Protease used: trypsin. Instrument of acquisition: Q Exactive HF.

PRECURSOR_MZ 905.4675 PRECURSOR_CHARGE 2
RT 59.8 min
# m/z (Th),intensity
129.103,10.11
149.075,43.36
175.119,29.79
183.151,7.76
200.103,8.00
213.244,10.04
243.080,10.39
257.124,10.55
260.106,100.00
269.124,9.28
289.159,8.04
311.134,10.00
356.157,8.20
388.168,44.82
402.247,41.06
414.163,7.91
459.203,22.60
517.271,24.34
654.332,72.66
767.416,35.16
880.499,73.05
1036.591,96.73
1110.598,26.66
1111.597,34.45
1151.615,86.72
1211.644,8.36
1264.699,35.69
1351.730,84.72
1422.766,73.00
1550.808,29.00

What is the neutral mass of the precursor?
1808.920 Da, the result of (m/z minus 1.00728) times 2.

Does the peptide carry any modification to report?
The answer is no.

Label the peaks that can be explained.
* 175.119 = y1
* 289.159 = y2
* 402.247 = y3
* 517.271 = y4
* 654.332 = y5
* 767.416 = y6
* 880.499 = y7
* 1036.591 = y9
* 1151.615 = y10
* 1264.699 = y11
* 1351.730 = y12
* 1422.766 = y13
* 260.106 = b2
* 388.168 = b3
* 459.203 = b4
* 243.080 = b2-NH3
* 200.103 = int QA
* 257.124 = int QQ

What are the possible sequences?
MQQASLDGVLIHDINR
Est. probability: 0.99

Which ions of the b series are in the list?
b2, b3 and b4.